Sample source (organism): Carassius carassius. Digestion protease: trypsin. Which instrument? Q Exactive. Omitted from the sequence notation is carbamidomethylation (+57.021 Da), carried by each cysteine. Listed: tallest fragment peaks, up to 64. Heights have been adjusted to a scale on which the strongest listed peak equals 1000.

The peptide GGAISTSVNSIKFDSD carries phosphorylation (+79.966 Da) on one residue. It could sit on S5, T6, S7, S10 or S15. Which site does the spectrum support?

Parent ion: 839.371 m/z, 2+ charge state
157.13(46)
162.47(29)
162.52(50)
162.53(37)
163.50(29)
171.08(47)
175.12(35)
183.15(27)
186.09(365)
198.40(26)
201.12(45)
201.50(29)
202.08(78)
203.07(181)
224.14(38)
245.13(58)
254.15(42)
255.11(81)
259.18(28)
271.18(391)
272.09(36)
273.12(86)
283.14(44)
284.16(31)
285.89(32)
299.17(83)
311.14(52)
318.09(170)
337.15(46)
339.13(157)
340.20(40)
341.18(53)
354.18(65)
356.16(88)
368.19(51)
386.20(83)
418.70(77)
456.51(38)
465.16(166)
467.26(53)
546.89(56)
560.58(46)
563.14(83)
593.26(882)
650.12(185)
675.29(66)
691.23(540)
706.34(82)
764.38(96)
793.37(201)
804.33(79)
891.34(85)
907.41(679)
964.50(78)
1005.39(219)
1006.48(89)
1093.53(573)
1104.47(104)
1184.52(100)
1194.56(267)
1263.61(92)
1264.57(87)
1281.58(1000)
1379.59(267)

The modification is assigned to S15: GGAISTSVNSIKFDS[+79.9663]D. The modification must be on S15, not on S10, to fit y4 at 563.14, y5 at 691.23 and y6 at 804.33. S15, not S7, is consistent with y5 at 691.23, y8 at 1005.39 and y9 at 1104.47. Ion(s) y5 at 691.23, y8 at 1005.39 and y9 at 1104.47: match for S15, no match for T6.

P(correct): 99%
Fragment assignments: 563.14 = y4; 691.23 = y5; 804.33 = y6; 891.34 = y7; 1005.39 = y8; 1104.47 = y9; 1379.59 = y12; 186.09 = b3; 299.17 = b4; 386.20 = b5; 203.07 = y2-H3PO4; 318.09 = y3-H3PO4; 465.16 = y4-H3PO4; 593.26 = y5-H3PO4; 706.34 = y6-H3PO4; 793.37 = y7-H3PO4; 907.41 = y8-H3PO4; 1006.48 = y9-H3PO4; 1093.53 = y10-H3PO4; 1194.56 = y11-H3PO4; 1281.58 = y12-H3PO4; 368.19 = b5-H2O; 271.18 = a4; 201.12 = int(IS); 202.08 = int(NS)